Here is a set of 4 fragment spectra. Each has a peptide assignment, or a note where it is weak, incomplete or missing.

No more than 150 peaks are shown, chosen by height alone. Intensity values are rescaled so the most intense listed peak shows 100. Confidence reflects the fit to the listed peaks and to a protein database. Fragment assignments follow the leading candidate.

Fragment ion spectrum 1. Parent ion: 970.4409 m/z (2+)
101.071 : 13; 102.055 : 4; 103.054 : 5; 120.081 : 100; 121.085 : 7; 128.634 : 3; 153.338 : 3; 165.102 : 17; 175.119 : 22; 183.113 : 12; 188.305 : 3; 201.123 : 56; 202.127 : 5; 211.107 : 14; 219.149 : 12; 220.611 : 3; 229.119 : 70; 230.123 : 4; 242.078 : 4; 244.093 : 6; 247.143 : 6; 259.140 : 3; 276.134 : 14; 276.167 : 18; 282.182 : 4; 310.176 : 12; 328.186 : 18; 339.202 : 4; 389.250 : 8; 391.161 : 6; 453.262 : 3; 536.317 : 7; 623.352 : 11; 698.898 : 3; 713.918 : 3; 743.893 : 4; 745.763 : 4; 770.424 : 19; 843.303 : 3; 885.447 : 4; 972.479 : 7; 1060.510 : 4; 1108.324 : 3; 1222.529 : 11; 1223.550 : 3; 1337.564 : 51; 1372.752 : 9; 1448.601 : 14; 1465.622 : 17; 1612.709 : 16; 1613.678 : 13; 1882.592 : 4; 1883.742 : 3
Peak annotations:
| m/z | ion |
|---|---|
| 175.119 | y1 |
| 276.167 | y2 |
| 389.250 | y3 |
| 536.317 | y4 |
| 623.352 | y5 |
| 770.424 | y6 |
| 885.447 | y7 |
| 972.479 | y8 |
| 1222.529 | y10 |
| 1337.564 | y11 |
| 1465.622 | y12 |
| 1612.709 | y13 |
| 229.119 | b2 |
| 328.186 | b3 |
| 259.140 | y2-NH3 |
| 1448.601 | y12-NH3 |
| 211.107 | b2-H2O |
| 310.176 | b3-H2O |
| 102.055 | a1 |
| 201.123 | a2 |
| 219.149 | VF-CO internal |
| 244.093 | QD internal |
| 247.143 | VF internal |
| 276.134 | FQ internal |
| 391.161 | FQD internal |
| 101.071 | imm Q |
| 120.081 | imm F |
| 121.085 | imm F iso1 |
| 202.127 | a2 iso1 |
| 230.123 | b2 iso1 |
Proposed peptide: EVVFQDM(diox)SSDFSFITR
ID confidence: 0.90
Modifications: dioxidation on M7
Calculated mass: 1938.8669 Da
Error: +0.2 ppm
Species: Cupriavidus necator

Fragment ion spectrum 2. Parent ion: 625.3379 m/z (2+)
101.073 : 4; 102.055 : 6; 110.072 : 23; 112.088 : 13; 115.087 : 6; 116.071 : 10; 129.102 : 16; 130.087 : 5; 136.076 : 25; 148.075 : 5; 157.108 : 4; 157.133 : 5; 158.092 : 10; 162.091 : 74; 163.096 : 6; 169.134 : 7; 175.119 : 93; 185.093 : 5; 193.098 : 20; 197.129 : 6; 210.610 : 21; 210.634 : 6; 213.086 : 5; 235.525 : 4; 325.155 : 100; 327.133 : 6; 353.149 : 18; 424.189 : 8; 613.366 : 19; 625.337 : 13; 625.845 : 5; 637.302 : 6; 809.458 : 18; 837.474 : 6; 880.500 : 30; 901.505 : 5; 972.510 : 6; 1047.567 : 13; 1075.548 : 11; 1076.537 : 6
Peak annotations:
| m/z | ion |
|---|---|
| 175.119 | y1 |
| 613.366 | y5 |
| 353.149 | b2 |
| 424.189 | b3 |
| 637.302 | b5 |
| 1075.548 | b9 |
| 157.108 | y1-H2O |
| 158.092 | y1-NH3 |
| 809.458 | y7-NH3 |
| 880.500 | y8-NH3 |
| 162.091 | a1 |
| 325.155 | a2 |
| 1047.567 | a9 |
| 625.337 | precursor++ |
| 169.134 | PV-CO internal |
| 197.129 | PV internal |
| 102.055 | imm E |
| 112.088 | imm R-NH3 |
| 136.076 | imm Y |
| 163.096 | a1 iso1 |
Proposed peptide: (+26)-YYAGRPVIER
ID confidence: 0.40

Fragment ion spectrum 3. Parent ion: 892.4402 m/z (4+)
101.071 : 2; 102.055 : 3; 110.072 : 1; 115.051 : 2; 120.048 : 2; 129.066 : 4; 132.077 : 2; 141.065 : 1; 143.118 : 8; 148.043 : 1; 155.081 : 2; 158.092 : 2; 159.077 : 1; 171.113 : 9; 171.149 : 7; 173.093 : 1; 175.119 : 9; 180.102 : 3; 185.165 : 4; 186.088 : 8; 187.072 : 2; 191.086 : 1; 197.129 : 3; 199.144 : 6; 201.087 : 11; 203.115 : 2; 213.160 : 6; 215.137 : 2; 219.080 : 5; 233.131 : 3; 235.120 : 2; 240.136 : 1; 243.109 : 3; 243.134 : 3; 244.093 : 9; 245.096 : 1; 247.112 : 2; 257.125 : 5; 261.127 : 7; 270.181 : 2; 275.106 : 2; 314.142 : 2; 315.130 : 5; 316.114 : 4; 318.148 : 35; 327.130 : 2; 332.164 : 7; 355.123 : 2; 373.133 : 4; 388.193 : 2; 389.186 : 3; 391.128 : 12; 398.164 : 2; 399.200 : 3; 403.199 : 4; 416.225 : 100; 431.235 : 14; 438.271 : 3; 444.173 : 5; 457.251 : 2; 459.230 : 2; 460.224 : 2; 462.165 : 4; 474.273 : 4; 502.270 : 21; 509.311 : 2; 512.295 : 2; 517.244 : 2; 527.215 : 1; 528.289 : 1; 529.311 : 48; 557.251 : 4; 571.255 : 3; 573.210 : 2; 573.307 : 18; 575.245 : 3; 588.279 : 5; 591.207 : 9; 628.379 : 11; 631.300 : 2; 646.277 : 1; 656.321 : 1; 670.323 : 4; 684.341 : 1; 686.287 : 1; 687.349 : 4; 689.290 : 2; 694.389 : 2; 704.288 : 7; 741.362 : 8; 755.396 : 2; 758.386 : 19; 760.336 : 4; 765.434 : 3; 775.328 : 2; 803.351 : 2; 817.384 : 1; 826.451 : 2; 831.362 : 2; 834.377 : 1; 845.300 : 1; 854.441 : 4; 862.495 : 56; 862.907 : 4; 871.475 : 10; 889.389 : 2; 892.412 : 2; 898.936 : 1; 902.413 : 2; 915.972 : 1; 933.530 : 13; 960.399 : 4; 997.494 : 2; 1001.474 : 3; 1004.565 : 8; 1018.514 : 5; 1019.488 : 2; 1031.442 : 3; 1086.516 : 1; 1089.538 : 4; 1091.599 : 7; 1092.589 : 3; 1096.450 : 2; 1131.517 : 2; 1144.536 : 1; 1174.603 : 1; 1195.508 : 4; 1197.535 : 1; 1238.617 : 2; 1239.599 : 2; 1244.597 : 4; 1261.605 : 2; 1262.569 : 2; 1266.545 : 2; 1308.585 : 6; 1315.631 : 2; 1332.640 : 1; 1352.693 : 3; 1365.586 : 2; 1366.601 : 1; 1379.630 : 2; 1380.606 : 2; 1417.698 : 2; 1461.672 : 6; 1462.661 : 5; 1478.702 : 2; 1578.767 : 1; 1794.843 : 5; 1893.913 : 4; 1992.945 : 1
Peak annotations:
| m/z | ion |
|---|---|
| 175.119 | y1 |
| 416.225 | y4 |
| 529.311 | y5 |
| 628.379 | y6 |
| 765.434 | y7 |
| 862.495 | y8 |
| 933.530 | y9 |
| 1004.565 | y10 |
| 1091.599 | y11 |
| 1238.617 | y12 |
| 1352.693 | y13 |
| 741.362 | y14++ |
| 1794.843 | y18 |
| 1893.913 | y19 |
| 1239.599 | y25++ |
| 171.113 | b2 |
| 1018.514 | b10 |
| 1089.538 | b11 |
| 1261.605 | b13 |
| 1332.640 | b14 |
| 1461.672 | b15 |
| 158.092 | y1-NH3 |
| 399.200 | y4-NH3 |
| 1001.474 | b10-NH3 |
| 143.118 | a2 |
| 115.051 | GG internal |
| 129.066 | AG internal |
| 141.065 | SA-H2O internal |
| 155.081 | PG internal |
| 159.077 | SA internal |
| 171.149 | VV-CO internal |
| 173.093 | AE-CO internal |
| 185.165 | IV-CO internal |
| 186.088 | AN internal |
| 187.072 | DA internal |
| 199.144 | VV internal |
| 201.087 | AE internal |
| 213.160 | IV internal |
| 215.137 | EI-CO internal |
| 235.120 | PH internal |
| 240.136 | AAP internal |
| 243.109 | GGQ internal |
| 243.134 | EI internal |
| 244.093 | EN internal |
| 257.125 | AAN internal |
| 270.181 | VVA internal |
| 315.130 | GQE internal |
| 316.114 | DAE internal |
| 373.133 | GDAE internal |
| 391.128 | ENM(ox) internal |
| 101.071 | imm Q |
| 102.055 | imm E |
| 110.072 | imm H |
| 245.096 | EN internal iso1 |
Proposed peptide: AVM(diox)LAANAIMAGDAEIVVAGGQENM(ox)SAAPHVLPGSR
ID confidence: 0.45
Next best: AVMLAANAIM(diox)AGDAEIVVAGGQENM(ox)SAAPHVLPGSR 0.40
Too few site-determining ions to place the modification firmly.
Species: Cupriavidus necator

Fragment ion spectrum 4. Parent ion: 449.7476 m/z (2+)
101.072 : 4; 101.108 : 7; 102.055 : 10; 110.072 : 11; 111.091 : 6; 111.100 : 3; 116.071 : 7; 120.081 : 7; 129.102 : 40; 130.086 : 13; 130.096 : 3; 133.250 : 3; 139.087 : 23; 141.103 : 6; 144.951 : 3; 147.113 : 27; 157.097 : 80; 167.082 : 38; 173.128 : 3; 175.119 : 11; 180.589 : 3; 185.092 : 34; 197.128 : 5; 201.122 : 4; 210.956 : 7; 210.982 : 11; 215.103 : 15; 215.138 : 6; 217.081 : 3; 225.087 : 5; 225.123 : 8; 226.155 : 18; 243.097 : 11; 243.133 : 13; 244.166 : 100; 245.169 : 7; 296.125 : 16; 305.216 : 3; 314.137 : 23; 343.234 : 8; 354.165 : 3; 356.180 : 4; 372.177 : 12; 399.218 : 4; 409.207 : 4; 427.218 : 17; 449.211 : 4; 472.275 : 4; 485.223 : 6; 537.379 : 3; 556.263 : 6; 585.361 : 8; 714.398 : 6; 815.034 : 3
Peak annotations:
| m/z | ion |
|---|---|
| 147.113 | y1 |
| 244.166 | y2 |
| 343.234 | y3 |
| 472.275 | y4 |
| 585.361 | y5 |
| 714.398 | y6 |
| 185.092 | b2 |
| 314.137 | b3 |
| 427.218 | b4 |
| 556.263 | b5 |
| 129.102 | y1-H2O |
| 130.086 | y1-NH3 |
| 226.155 | y2-H2O |
| 167.082 | b2-H2O |
| 296.125 | b3-H2O |
| 409.207 | b4-H2O |
| 157.097 | a2 |
| 197.128 | VP internal |
| 215.138 | EL-CO internal |
| 217.081 | SE internal |
| 225.123 | EL-H2O internal |
| 243.133 | EL internal |
| 354.165 | ELE-H2O internal |
| 372.177 | ELE internal |
| 101.108 | imm K |
| 102.055 | imm E |
| 245.169 | y2 iso1 |
Proposed peptide: (+26)-ASELEVPK
ID confidence: 0.90
Modifications: an acetaldehyde adduct on the N-terminus
Calculated mass: 897.4807 Da
Error: -0.1 ppm
Species: Cupriavidus necator

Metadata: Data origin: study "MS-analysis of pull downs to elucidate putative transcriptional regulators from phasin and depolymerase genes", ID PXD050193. Sample origin: Cupriavidus necator H16. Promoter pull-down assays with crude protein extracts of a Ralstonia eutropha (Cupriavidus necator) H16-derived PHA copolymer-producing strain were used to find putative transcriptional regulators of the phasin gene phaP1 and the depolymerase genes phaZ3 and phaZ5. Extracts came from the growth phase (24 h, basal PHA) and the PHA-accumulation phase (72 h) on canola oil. Peptides were generated by digestion with trypsin. Instrument used: Q Exactive HF. Fragment m/z values are singly charged equivalents where a charge could be assigned, and as recorded otherwise.